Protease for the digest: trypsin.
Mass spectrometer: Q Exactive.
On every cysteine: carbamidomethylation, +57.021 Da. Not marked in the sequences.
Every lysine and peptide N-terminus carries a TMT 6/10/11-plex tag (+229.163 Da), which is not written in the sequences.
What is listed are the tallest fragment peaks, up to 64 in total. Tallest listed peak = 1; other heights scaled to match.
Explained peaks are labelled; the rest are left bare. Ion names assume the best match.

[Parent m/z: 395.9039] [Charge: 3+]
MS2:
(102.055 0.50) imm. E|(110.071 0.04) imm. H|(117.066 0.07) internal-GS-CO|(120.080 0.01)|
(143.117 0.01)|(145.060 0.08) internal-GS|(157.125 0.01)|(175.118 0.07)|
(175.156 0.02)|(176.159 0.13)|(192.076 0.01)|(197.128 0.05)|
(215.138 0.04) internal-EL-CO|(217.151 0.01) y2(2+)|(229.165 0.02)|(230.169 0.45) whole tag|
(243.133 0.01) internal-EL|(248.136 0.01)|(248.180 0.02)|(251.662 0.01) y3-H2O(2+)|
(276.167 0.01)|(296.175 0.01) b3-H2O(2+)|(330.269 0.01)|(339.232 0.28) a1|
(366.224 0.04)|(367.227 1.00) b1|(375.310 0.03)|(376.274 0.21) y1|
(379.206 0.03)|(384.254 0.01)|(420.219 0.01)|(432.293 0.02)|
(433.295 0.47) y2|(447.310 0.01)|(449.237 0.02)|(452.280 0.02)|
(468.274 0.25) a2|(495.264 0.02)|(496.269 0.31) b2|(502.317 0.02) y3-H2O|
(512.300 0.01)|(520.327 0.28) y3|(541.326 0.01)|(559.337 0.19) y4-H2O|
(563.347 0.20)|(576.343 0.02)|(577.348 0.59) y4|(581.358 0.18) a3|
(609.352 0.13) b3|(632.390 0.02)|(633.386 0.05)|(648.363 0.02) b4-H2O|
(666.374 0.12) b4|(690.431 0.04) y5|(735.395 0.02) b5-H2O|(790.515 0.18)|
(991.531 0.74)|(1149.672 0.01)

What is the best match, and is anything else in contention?
HELGSGK
Confidence: secure, 99%
Also possible: none close

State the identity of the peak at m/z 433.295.
m/z 433.295 is assigned as y2, that is, the last 2 residues (GK), charge 1+.